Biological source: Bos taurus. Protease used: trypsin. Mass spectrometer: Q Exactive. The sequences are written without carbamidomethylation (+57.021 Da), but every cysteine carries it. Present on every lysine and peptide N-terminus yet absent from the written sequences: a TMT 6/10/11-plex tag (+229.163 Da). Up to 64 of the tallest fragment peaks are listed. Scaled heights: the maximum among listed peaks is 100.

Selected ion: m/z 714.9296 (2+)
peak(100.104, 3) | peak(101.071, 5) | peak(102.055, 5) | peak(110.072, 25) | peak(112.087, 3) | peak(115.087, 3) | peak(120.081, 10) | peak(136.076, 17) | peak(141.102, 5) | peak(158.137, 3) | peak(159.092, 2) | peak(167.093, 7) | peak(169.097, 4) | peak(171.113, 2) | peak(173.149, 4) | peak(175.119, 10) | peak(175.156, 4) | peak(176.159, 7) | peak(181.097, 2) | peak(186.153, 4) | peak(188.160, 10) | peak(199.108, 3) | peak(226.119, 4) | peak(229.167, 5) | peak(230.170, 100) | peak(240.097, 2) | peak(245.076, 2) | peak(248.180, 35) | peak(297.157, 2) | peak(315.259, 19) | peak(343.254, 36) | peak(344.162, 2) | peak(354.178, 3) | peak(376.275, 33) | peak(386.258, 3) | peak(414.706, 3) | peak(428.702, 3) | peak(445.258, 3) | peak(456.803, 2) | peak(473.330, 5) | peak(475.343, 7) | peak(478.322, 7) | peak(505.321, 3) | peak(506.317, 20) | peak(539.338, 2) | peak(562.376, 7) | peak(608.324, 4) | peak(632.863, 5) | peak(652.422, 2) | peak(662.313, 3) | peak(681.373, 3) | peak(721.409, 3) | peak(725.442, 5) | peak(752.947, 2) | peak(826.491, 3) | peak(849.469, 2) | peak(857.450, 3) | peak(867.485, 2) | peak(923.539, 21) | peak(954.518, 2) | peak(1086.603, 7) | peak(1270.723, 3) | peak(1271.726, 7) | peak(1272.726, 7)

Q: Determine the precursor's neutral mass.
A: The calculation (m/z − 1.00728) × 2 returns 1427.845 Da.

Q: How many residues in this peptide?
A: 8 residues.

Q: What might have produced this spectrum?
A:
* LYPTYSVK | 99%

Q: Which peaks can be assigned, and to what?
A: 136.08 Y immonium; 230.17 whole tag; 315.26 a(1); 343.25 b(1); 376.28 y(1); 475.34 y(2); 478.32 a(2); 506.32 b(2); 562.38 y(3); 725.44 y(4); 826.49 y(5); 849.47 b(5)-H2O; 867.49 b(5); 923.54 y(6); 954.52 b(6); 1086.60 y(7)